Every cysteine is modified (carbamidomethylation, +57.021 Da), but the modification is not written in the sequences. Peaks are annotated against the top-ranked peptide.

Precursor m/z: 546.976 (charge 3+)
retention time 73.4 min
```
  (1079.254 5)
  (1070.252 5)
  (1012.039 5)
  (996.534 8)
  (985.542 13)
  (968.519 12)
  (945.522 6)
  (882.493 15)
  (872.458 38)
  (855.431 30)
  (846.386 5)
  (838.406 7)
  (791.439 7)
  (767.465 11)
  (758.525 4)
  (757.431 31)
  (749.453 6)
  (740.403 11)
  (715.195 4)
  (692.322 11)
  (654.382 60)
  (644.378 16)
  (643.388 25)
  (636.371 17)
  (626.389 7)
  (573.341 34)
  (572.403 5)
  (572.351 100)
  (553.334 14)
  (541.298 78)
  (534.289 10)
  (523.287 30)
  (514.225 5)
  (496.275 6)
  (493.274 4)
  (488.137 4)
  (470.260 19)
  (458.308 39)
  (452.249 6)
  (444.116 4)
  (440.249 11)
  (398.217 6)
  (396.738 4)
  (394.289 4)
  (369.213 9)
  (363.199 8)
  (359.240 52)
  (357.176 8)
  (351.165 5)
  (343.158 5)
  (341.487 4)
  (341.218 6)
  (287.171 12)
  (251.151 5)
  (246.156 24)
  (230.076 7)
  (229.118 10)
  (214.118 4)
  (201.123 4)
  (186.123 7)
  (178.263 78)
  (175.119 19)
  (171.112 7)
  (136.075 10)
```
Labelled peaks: y1 +R 175.119, y2 +A 246.156, y3 +L 359.240, y4 +V 458.308, y5 +N 572.351, y6 +A 643.388, y7 +N 757.431, y8 +D 872.458, y9 +L 985.542, y9++ 493.274, b4 357.176, b5 +L 470.260, b6 +A 541.298, b7 +I 654.382, b8 +L 767.465, b9 +D 882.493, b10 +N 996.534, y7-NH3 740.403, y8-NH3 855.431, y9-NH3 968.519, b5-H2O 452.249, b6-H2O 523.287, b7-H2O 636.371, b8-H2O 749.453, a2 171.112, a7 626.389, int(NV-CO) 186.123, int(LD-CO) 201.123, int(NV) 214.118, int(LD) 229.118, int(DN) 230.076, int(LDN) 343.158, int(PSAL) 369.213, int(PSALA) 440.249, int(PSALAI) 553.334
Match: TPSALAILDNANVLAR
P(correct): 99%
PTMs: none | Elemental formula: C71H123N21O23 | Bonds covered: 12 of 15 | Source protein: Fructose-bisphosphate aldolase (ALDOC, A0A096P398) | Location: 158-173 | Precursor neutral mass: 1637.906 Da

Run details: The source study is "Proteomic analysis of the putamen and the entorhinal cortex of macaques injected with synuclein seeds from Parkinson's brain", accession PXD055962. The sample: organism: Papio (baboon). Proteins were subjected to digestion with trypsin. Note that the data were acquired on Orbitrap Fusion Lumos with HCD fragmentation.